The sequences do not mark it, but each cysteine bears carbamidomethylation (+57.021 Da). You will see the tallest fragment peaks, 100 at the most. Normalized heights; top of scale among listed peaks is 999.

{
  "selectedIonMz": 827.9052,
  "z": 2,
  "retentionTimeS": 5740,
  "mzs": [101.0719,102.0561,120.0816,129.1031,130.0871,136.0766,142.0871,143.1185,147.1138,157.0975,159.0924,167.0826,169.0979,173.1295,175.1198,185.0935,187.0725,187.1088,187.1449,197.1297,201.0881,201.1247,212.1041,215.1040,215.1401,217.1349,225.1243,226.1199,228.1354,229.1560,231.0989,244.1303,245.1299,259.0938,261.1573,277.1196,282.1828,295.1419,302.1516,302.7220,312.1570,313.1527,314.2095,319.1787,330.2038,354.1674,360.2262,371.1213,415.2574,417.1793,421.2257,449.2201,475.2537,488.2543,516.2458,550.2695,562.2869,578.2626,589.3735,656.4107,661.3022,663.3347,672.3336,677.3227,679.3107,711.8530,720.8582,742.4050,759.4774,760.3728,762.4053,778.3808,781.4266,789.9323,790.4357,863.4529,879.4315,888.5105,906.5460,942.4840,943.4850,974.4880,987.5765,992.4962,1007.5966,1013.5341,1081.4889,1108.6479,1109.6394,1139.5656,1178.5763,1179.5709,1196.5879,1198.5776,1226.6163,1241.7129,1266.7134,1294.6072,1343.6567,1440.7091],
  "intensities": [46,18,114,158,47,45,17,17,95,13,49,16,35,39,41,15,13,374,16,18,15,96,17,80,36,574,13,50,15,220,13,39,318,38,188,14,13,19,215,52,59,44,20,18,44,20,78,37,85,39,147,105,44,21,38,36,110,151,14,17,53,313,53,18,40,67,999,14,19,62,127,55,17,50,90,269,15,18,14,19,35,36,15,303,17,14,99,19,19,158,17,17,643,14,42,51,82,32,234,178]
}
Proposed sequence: DVPFGFQ(deam)TVTSDVNK (99%)
Elemental formula: C74H111N17O26
Matched intensity: 74%
From protein: Serpin B5 (SERPINB5, P36952)
Precursor neutral mass: 1653.796 Da
Order not fixed by the main ion series: D1-V2
Fragment ions:
120.08  F immonium
129.10  y1-H2O
130.09  y1-NH3
147.11  y1
173.13  int(TV-CO)
187.11  a2
197.13  int(VP)
201.12  int(TV)
215.10  b2
217.13  int(PF-CO)
231.10  int(Q(deam)T)
244.13  y2-NH3
245.13  int(PF)
261.16  y2
277.12  int(FQ(deam))
302.15  int(PFG)
312.16  b3
360.23  y3
449.22  int(PFGF)
475.25  y4
488.25  a5
516.25  b5
562.29  y5
578.26  int(PFGFQ(deam))
663.33  y6
672.33  y12 2+
679.31  int(PFGFQ(deam)T)
711.85  y13-H2O 2+
720.86  y13 2+
762.41  y7
863.45  y8
974.49  y9-H2O
992.50  y9
1139.57  y10
1178.58  y11-H2O
1179.57  y11-NH3
1196.59  y11
1343.66  y12
1440.71  y13

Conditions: Biological source: Homo sapiens. Sample conditions: material: saliva; clinical group: healthy; fraction: 6. Protease used: trypsin. The fragmentation method was HCD.